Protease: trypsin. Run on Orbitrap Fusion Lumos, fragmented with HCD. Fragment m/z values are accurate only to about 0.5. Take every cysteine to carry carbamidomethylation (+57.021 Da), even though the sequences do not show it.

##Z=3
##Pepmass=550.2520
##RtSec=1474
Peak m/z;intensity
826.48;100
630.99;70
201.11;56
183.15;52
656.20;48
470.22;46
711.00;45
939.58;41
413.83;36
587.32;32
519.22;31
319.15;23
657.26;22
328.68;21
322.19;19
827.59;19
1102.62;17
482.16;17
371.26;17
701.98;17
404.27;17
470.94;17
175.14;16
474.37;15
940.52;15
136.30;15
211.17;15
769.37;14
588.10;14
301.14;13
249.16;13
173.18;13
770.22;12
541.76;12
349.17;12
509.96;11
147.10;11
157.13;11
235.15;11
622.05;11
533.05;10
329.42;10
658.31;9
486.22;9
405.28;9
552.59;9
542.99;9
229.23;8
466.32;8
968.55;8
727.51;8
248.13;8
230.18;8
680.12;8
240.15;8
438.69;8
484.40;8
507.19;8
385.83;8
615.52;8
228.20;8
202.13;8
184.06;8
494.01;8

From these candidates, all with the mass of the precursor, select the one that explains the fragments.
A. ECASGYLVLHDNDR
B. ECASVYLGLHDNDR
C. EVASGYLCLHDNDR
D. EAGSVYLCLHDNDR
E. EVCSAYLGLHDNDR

Answer: E (EVCSAYLGLHDNDR).

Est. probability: 99%
Marked peaks: 175.14 -> y1 +R | 404.27 -> y3 +ND | 519.22 -> y4 +D | 656.20 -> y5 +H | 328.68 -> y5 2+ | 769.37 -> y6 +L | 826.48 -> y7 +G | 413.83 -> y7 2+ | 939.58 -> y8 +L | 470.22 -> y8 2+ | 1102.62 -> y9 +Y | 587.32 -> y10 2+ +A | 630.99 -> y11 2+ +S | 711.00 -> y12 2+ +C | 229.23 -> b2 +EV | 622.05 -> y11-H2O 2+ | 211.17 -> b2-H2O | 371.26 -> b3-H2O | 201.11 -> a2 | 657.26 -> y5 M+1 | 827.59 -> y7 M+1 | 940.52 -> y8 M+1